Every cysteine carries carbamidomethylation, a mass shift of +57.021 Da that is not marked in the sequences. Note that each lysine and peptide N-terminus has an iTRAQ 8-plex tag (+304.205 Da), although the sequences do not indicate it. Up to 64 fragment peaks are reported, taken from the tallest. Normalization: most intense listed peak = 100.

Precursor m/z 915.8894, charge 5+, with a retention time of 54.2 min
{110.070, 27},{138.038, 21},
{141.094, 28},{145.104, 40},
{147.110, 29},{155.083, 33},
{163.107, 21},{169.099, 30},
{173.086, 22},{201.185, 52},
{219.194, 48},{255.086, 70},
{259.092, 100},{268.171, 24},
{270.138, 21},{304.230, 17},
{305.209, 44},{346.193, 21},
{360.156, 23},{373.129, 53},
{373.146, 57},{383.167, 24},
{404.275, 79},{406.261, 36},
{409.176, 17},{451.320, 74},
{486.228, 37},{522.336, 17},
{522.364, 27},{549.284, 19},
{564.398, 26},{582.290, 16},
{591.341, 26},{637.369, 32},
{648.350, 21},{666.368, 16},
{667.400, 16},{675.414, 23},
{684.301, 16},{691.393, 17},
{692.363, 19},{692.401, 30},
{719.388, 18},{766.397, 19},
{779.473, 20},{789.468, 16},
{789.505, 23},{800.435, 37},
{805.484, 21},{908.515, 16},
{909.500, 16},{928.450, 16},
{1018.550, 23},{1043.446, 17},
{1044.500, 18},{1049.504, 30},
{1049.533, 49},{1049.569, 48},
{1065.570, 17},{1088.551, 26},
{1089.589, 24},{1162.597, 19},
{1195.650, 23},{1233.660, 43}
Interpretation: TGQTIEDIAIGQPATPFDFGAGHVDPVAALDPGLVYDAK (prob. 0.60)
Neutral mass: 4574.411 Da
Peak assignments:
ion	m/z
H immonium	110.070
b1	406.261
y1	451.320
y2	522.364
b3	591.341
b4	692.401
y4	800.435
b5	805.484
b7	1049.533
b9	1233.660

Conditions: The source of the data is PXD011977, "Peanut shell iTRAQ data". Material from Arachis hypogaea was analysed. Experimental condition: run type: fraction series; material: shell; extract: high-pH reversed-phase peptide fraction; itraq channels: mixed treatment conditions. Proteins were subjected to digestion with trypsin. MS used: TripleTOF 5600.